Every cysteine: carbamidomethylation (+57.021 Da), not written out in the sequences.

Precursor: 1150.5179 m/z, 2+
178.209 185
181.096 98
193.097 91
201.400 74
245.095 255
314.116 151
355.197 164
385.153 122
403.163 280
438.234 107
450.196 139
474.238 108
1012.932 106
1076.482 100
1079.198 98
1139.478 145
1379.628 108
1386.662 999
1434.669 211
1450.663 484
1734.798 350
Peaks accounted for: y13-64 1386.66 | y13 1450.66 | b4 403.16 | b2 245.10 | internal PSAV 355.20 | b3-18 314.12 | y10 1139.48 | b4-18 385.15 | b5-64 438.23 | b2-64 181.10
Leading candidate: M(+15.99)PSAVGYQPTLATEM(+15.99)GAMQER
Confidence in the match: 35%
Alternatives: M(+15.99)PSAVGYQPTLATEMGAM(+15.99)QER - 25%
Neutral mass: 2299.021 Da

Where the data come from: Species sampled: Flavobacterium johnsoniae UW101. The study characterises the O-glycoproteome of the gliding Bacteroidota bacterium Flavobacterium johnsoniae, identifying glycosylation sites and the major glycan structure. Cells were fractionated into membrane (cell envelope), soluble and culture fluid fractions. Each fraction was separated by SDS-PAGE into 12 bands and analysed. Recorded for this sample: strain: UW101; extract: SDS-PAGE gel bands, trypsin digest. Protease: trypsin. The mass spectrometer was Orbitrap Fusion Lumos.